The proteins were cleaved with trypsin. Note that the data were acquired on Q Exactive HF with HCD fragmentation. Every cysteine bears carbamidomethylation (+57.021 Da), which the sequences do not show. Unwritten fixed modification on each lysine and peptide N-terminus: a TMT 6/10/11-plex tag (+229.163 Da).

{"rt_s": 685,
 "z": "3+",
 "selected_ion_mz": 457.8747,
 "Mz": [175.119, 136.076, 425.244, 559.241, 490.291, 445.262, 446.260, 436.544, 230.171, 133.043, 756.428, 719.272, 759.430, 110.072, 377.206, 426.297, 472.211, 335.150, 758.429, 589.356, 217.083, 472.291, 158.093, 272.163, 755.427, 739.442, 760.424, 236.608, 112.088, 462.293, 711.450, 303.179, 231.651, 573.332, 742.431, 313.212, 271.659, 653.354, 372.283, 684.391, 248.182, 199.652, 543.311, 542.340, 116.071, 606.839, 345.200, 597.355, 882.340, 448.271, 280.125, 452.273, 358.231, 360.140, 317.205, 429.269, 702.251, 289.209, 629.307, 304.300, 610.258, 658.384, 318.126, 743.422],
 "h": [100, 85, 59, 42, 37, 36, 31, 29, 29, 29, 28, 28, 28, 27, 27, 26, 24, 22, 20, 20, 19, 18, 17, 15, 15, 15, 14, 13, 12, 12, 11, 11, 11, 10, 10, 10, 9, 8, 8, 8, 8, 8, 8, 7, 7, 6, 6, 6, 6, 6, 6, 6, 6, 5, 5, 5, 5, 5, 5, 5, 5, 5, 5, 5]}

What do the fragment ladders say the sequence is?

For the precursor at m/z 457.8747 in charge state 3+, the neutral mass is 1370.602 Da.

The y series goes from the C-terminus, and its starting value is water plus a proton (19.018):
y1 175.119: +156.101 = R
y2 335.150: +160.031 = C(+57.02)
y3 472.211: +137.061 = H
y4 559.241: +87.030 = S
y5 719.272: +160.031 = C(+57.02)
y6 882.340: +163.068 = Y
Spacing between the final y ion and MH+: 489.27 = possibly L/I + M(+15.99), or P + Y, after taking off the terminal +229.16 (order not shown)

b series, N-terminal end first, starting from the mass of a proton (1.007):
b1 377.206: +376.199 = M(+15.99) with the terminal +229.16
b2 490.291: +113.085 = L/I
b3 653.354: +163.063 = Y

Matched peptide: M[Oxidation]IYCSHCR. Calculated mass: 1370.610 Da. The steps do not tell L from I, so the letters chosen there are not shown by the ladders.

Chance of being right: 90%
Identified fragments:
- 110.072: imm. H
- 112.088: imm. R-NH3
- 133.043: imm. C(cam)
- 136.076: imm. Y
- 158.093: y1-NH3
- 175.119: y1
- 230.171: cleaved tag
- 236.608: y3 2+
- 280.125: y4 2+
- 318.126: y2-NH3
- 335.150: y2
- 360.140: y5 2+
- 377.206: b1
- 436.544: precursor-CH4SO 3+
- 462.293: a2
- 472.211: y3
- 490.291: b2
- 559.241: y4
- 589.356: b3-CH4SO
- 653.354: b3
- 702.251: y5-NH3
- 719.272: y5
- 882.340: y6